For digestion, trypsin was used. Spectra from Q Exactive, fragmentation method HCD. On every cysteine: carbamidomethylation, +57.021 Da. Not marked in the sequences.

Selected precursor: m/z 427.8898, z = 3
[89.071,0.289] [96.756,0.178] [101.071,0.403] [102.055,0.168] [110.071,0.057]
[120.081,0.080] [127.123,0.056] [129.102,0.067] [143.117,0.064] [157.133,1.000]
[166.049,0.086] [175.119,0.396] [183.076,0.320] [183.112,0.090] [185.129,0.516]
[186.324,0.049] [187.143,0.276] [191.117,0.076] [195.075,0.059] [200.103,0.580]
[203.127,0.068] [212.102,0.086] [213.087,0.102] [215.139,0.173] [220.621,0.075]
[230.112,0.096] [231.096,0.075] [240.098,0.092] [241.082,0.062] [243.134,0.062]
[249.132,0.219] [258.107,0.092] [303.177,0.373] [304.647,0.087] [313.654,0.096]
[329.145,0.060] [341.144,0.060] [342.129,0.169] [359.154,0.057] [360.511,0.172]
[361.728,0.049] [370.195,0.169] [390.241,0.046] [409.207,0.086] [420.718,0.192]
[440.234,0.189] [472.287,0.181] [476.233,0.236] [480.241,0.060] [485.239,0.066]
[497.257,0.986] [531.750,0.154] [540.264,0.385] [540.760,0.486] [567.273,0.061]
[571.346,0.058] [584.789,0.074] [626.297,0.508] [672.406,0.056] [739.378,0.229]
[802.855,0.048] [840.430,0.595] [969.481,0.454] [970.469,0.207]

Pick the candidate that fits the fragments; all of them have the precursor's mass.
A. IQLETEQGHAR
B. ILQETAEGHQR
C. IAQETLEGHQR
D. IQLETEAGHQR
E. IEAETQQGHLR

Option C. Totals of matched b and y ions: 4 for A, 9 for B, 16 for C, 7 for D and 3 for E.

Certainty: 0.99
Peaks accounted for: y1 = 175.119; y2 = 303.177; y3 = 440.234; y3++ = 220.621; y4 = 497.257; y4++ = 249.132; y5 = 626.297; y5++ = 313.654; y6 = 739.378; y6++ = 370.195; y7 = 840.430; y7++ = 420.718; y8 = 969.481; y8++ = 485.239; y10++ = 584.789; b2 = 185.129; y5-H2O++ = 304.647; y8-H2O++ = 476.233; y9-H2O++ = 540.264; y9-NH3++ = 540.760; a2 = 157.133; int(TL-CO) = 187.143; int(AQ) = 200.103; int(ET-H2O) = 213.087; int(TL) = 215.139; int(QE-CO) = 230.112; int(ET) = 231.096; int(QE-H2O) = 240.098; int(LE) = 243.134; int(QE) = 258.107; int(AQE) = 329.145; int(QET-H2O) = 341.144; int(QET) = 359.154; immonium Q = 101.071; immonium E = 102.055; immonium H = 110.071